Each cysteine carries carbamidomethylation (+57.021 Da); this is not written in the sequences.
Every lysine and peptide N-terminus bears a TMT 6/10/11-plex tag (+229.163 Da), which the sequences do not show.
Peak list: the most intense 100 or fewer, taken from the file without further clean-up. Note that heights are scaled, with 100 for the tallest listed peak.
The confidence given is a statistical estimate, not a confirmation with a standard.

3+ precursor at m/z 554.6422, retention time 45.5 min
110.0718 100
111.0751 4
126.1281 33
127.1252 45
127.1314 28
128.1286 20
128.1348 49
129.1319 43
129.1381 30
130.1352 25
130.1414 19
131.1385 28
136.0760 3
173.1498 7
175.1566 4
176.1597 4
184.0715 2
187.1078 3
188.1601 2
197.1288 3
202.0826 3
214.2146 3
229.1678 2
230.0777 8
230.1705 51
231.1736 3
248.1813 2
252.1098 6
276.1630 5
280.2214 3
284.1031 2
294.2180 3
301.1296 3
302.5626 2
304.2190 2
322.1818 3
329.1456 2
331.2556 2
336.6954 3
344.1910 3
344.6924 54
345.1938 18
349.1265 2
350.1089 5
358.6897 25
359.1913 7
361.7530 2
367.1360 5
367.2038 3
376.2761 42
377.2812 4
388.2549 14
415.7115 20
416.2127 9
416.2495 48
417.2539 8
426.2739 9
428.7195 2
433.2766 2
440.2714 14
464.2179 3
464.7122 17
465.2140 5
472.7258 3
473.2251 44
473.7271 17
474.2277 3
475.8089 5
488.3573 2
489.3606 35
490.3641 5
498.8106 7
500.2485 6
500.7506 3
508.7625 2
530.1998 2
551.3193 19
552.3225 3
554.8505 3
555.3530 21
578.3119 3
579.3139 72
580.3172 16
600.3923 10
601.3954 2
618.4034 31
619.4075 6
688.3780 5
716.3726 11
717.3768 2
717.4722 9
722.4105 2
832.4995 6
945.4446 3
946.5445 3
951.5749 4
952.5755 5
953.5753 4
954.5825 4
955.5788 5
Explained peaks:
| m/z | ion |
|---|---|
| 376.2761 | y1 +K |
| 489.3606 | y2 +L |
| 618.4034 | y3 +E |
| 717.4722 | y4 +V |
| 832.4995 | y5 +D |
| 946.5445 | y6 +N |
| 416.2495 | b1 +W |
| 579.3139 | b2 +Y |
| 716.3726 | b3 +H |
| 358.6897 | b3++ |
| 415.7115 | b4++ +N |
| 945.4446 | b5 +D |
| 473.2251 | b5++ |
| 600.3923 | y3-H2O |
| 464.2179 | b5-H2O++ |
| 464.7122 | b5-NH3++ |
| 388.2549 | a1 |
| 551.3193 | a2 |
| 688.3780 | a3 |
| 202.0826 | int ND-CO |
| 230.0777 | int ND |
| 252.1098 | int HN |
| 301.1296 | int YH |
| 329.1456 | int NDV |
| 367.1360 | int HND |
| 530.1998 | int YHND |
| 110.0718 | imm. H |
| 136.0760 | imm. Y |
| 230.1705 | intact tag |
| 126.1281 | tag reporter |
| 127.1252 | tag reporter |
| 127.1314 | tag reporter |
| 128.1286 | tag reporter |
| 128.1348 | tag reporter |
| 129.1319 | tag reporter |
| 129.1381 | tag reporter |
| 130.1352 | tag reporter |
| 130.1414 | tag reporter |
| 131.1385 | tag reporter |
| 111.0751 | imm. H isotope |
| 231.1736 | intact tag isotope |
| 359.1913 | b3++ isotope |
| 377.2812 | y1 isotope |
| 416.2127 | b4++ isotope |
| 417.2539 | b1 isotope |
| 465.2140 | b5-NH3++ isotope |
| 473.7271 | b5++ isotope |
| 474.2277 | b5++ 2nd isotope |
| 490.3641 | y2 isotope |
| 552.3225 | a2 isotope |
| 580.3172 | b2 isotope |
| 601.3954 | y3-H2O isotope |
| 619.4075 | y3 isotope |
| 717.3768 | b3 isotope |
Putative peptide: WYHNDVELK, very high, 99%
PTMs: only the fixed ones
Formula: C72[13C]8H118N16[15N]2O20
Theoretical neutral mass: 1660.8979 Da
Mass error: +4.1 ppm
Intensity explained: 80%
Cleavages seen: 8 of 8
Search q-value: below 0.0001
Source protein: Titin (Ttn, A2ASS6)
Residues: 2305-2313
Neutral mass: 1660.905 Da
Order taken from the database: none

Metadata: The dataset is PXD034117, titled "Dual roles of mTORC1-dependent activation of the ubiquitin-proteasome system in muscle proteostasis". organism=Mus musculus. The sample: material: skeletal muscle. Digestion protease: trypsin. Acquisition was done on Q Exactive HF.